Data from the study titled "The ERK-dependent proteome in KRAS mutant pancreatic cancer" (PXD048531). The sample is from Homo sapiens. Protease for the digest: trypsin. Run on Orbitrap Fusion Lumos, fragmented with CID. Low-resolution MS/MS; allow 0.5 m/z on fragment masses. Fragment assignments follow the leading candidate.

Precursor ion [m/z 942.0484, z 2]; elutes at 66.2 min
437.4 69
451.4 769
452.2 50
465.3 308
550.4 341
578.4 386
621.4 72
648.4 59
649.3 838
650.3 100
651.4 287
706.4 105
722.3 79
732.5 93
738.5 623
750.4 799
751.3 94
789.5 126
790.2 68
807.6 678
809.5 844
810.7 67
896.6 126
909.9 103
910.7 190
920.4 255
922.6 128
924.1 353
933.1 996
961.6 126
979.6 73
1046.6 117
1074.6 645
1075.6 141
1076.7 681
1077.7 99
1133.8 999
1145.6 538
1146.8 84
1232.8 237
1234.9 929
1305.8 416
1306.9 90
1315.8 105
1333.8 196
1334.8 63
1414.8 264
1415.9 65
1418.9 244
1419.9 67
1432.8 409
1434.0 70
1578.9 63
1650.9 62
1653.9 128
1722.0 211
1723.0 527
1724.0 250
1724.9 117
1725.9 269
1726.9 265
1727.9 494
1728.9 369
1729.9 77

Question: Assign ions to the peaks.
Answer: 451.4 (y1) | 550.4 (y2) | 651.4 (y3) | 738.5 (y4) | 809.5 (y5) | 922.6 (y6) | 979.6 (y7) | 1076.7 (y8) | 1133.8 (y9) | 1234.9 (y10) | 1305.8 (y11) | 1418.9 (y12) | 465.3 (b1) | 578.4 (b2) | 649.3 (b3) | 750.4 (b4) | 807.6 (b5) | 1074.6 (b8) | 1145.6 (b9) | 1232.8 (b10) | 1333.8 (b11) | 1432.8 (b12) | 732.5 (b4-H2O) | 789.5 (b5-H2O) | 1315.8 (b11-H2O) | 1414.8 (b12-H2O) | 437.4 (a1) | 621.4 (a3) | 961.6 (b7 or y7-H2O) | 933.1 (prec-H2O++) | 452.2 (y1 13C) | 650.3 (b3 13C) | 751.3 (b4 13C) | 1075.6 (b8 13C) | 1077.7 (y8 13C) | 1146.8 (b9 13C) | 1306.9 (y11 13C) | 1334.8 (b11 13C) | 1415.9 (b12-H2O 13C) | 1419.9 (y12 13C) | 1434.0 (b12 13C)

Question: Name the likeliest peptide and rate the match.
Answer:
- [TMTpro]-C[Carbamidomethyl]LATGPGIASTVK[TMTpro] 0.99

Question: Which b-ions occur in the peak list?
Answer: b1, b2, b3, b4, b5, b8, b9, b10, b11 and b12.

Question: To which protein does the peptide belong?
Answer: Filamin-B (FLNB, O75369), residues 1617 to 1629.

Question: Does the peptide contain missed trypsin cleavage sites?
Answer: No missed cleavages.